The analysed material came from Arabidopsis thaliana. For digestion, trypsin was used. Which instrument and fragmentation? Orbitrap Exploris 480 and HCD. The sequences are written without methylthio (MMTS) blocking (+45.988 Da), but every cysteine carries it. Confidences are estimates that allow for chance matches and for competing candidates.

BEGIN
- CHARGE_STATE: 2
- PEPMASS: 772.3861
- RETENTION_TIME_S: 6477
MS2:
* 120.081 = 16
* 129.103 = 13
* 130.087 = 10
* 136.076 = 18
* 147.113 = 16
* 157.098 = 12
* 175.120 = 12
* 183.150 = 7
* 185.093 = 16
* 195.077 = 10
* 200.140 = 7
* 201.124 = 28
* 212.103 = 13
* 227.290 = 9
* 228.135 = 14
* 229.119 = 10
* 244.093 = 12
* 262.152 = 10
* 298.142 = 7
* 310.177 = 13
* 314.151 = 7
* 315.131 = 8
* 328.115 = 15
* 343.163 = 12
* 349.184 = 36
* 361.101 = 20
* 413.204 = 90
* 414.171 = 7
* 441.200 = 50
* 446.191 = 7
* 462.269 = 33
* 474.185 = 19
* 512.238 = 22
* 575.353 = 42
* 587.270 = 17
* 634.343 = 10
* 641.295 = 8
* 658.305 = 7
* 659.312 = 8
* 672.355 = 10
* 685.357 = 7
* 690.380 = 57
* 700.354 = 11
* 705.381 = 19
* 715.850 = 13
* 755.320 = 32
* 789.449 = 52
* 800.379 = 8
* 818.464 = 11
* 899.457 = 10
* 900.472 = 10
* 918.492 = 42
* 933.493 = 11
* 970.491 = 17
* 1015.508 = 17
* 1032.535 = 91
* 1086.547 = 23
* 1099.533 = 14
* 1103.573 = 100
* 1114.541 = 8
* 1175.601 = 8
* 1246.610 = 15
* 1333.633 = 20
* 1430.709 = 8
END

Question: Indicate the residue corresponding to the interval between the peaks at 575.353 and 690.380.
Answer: The gap equals 115.027 and corresponds to aspartate (D), which has a residue mass of 115.027.

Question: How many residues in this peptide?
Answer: 14 amino acid residues.

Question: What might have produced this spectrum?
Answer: [-17.0265]-QTDIANEVDILSSR
Est. probability: 99%

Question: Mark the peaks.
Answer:
y1 175.120
a2 185.093
b2-H2O 195.077
LS internal 201.124
DI internal 229.119
NE internal 244.093
y2 262.152
ANE internal 315.131
b3 328.115
NEV internal 343.163
y3 349.184
a4 413.204
b4 441.200
y4 462.269
b5 512.238
y5 575.353
y6 690.380
b7 755.320
y7 789.449
y8 918.492
y9-NH3 1015.508
y9 1032.535
y10-NH3 1086.547
y10 1103.573

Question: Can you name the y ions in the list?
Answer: y1, y2, y3, y4, y5, y6, y7, y8, y9 and y10.

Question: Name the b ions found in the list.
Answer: b3, b4, b5 and b7.

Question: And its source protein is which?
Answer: non-specific serine/threonine protein kinase (AT9943_LOCUS10631, A0A7G2EMW4), residues 100 to 113 (shared; other genes: 2).

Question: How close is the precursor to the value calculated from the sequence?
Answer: The expected m/z is 772.3836, making the error +3.3 ppm.